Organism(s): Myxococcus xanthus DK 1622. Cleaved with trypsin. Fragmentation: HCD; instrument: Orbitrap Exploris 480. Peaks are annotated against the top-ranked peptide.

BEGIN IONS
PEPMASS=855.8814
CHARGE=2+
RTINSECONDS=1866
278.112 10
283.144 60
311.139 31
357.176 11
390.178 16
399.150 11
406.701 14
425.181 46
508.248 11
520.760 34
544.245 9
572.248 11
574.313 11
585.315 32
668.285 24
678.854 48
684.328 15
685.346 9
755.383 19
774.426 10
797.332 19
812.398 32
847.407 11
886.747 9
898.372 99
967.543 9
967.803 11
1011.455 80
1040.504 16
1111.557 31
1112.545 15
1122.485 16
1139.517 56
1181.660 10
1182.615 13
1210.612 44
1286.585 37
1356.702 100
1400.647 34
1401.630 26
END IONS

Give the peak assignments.
y4: 508.248
y5: 668.285
y6: 797.332
y7: 898.372
y8: 1011.455
y9: 1139.517
y10: 1286.585
y11: 1400.647
b2: 311.139
b3: 425.181
b4: 572.248
y9-NH3: 1122.485
a2: 283.144
internal-YN: 278.112
internal-NFQ: 390.178

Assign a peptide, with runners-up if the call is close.
FYNFQITEC(+57.02)FGER (99%)

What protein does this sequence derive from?
Lipoprotein (MXAN_2837, Q1D8H5), residues 231 to 243.

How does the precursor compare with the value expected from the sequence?
m/z (calc) = 855.8827; error = -1.5 ppm.

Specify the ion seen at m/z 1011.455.
What appears at m/z 1011.455 is y8, namely the last 8 residues (ITECFGER), charge 1+.